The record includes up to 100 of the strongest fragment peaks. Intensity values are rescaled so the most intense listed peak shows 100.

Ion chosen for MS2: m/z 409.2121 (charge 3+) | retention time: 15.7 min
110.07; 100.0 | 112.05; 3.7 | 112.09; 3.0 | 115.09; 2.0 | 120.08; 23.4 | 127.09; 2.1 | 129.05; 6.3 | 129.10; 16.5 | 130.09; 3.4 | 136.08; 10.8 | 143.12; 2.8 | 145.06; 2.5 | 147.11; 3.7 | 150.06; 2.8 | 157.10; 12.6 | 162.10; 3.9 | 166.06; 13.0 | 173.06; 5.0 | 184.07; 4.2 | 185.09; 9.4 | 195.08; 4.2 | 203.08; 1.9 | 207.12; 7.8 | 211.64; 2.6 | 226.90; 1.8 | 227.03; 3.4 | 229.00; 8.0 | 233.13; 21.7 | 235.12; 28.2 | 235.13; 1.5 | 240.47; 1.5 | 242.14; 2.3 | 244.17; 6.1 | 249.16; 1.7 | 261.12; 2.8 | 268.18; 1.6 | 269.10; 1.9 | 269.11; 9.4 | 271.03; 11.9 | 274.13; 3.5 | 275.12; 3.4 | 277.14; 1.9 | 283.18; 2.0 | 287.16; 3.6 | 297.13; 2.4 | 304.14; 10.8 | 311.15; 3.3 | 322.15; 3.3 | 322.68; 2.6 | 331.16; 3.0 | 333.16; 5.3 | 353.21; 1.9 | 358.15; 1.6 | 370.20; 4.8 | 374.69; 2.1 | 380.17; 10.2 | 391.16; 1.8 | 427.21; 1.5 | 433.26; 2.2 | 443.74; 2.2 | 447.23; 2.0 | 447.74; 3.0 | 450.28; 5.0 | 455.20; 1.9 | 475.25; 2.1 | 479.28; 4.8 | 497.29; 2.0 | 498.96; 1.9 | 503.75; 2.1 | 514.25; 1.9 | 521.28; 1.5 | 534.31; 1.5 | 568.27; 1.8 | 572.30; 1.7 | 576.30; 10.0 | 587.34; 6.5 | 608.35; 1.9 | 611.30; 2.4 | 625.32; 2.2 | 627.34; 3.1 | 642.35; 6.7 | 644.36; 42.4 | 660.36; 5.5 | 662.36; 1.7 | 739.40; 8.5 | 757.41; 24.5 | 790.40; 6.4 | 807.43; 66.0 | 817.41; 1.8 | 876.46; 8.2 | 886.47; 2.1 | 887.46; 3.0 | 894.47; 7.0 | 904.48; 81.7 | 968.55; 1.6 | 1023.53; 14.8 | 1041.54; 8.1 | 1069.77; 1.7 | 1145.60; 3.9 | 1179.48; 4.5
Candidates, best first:
#1 SPHPYGHRKF: confident, 99%
PTMs: none
Explained intensity: 62%
Bonds covered: 6 of 9
Protein match: Monoacylglycerol lipase ABHD2 (ABHD2, P08910)
Protein's organism: Homo sapiens
Neutral mass: 1224.614 Da
Peak labels:
immonium H 110.07
immonium R-NH3 112.09
immonium F 120.08
immonium Y 136.08
a2 157.10
b2 185.09
internal PH-CO 207.12
internal PY-CO 233.13
internal PH 235.12
internal PY 261.12
b3-H2O 304.14
b6-H2O^2+ 311.15
b3 322.15
y5^2+ 322.68
internal YGH 358.15
y3-NH3 433.26
y3 450.28
internal HPYG 455.20
internal GHRK 479.28
internal YGHR 514.25
y8^2+ 521.28
y4 587.34
internal PYGHR 611.30
y5-NH3 627.34
y5 644.36
internal PYGHRK 739.40
y6-NH3 790.40
y6 807.43
y7-NH3 887.46
y7 904.48
y8 1041.54

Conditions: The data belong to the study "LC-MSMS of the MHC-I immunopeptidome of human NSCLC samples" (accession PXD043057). Species sampled: Homo sapiens. Conditions of this sample: material: lung tumor tissue; clinical group: non-small cell lung carcinoma; extract: MHC class I immunoprecipitation (W6/32), eluted peptides. Take into account that no protease digestion was applied to these peptides. MS/MS acquired on orbitrap.